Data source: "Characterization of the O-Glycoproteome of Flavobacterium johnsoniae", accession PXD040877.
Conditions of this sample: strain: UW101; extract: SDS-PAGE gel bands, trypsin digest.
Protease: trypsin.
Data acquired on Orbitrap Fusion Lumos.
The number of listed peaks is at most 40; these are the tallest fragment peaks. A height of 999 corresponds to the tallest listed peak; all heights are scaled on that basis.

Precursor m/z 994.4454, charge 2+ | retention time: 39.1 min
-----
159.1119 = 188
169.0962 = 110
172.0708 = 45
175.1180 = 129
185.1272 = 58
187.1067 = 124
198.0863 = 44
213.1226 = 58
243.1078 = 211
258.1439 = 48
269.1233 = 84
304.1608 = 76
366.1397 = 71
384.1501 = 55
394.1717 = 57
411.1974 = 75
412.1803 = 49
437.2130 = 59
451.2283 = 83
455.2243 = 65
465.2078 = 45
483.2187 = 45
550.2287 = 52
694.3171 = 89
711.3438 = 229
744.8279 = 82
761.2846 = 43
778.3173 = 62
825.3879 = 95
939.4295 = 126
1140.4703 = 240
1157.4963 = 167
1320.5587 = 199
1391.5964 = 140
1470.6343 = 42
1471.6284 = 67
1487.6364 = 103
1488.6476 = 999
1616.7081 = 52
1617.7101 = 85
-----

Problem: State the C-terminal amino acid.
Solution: Arginine, i.e. R.

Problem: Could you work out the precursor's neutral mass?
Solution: The value is 1986.876 Da, the product of (m/z − 1.00728) and 2.

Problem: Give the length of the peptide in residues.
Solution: Its length is 17 residues.

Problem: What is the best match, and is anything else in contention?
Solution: SVANGAPAYW(+31.99)NNPYFER (probable, 90%)

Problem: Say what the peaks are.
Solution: 159.1119 -> a2, 169.0962 -> b2-H2O, 172.0708 -> internal NG, 175.1180 -> y1, 187.1067 -> b2, 243.1078 -> internal ANG, 258.1439 -> b3, 304.1608 -> y2, 411.1974 -> b5-H2O, 412.1803 -> b5-NH3, 451.2283 -> y3, 483.2187 -> b6-NH3, 550.2287 -> internal PAYW(+31.99), 694.3171 -> y5-NH3, 711.3438 -> y5, 744.8279 -> y11(2+), 778.3173 -> internal PAYW(+31.99)NN, 825.3879 -> y6, 939.4295 -> y7, 1140.4703 -> y8-NH3, 1157.4963 -> y8, 1320.5587 -> y9, 1391.5964 -> y10, 1470.6343 -> y11-H2O, 1471.6284 -> y11-NH3, 1488.6476 -> y11, 1616.7081 -> y13, 1617.7101 -> y13+i

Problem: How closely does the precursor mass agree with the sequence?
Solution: The m/z calculates to 994.4503, so the error is -4.9 ppm.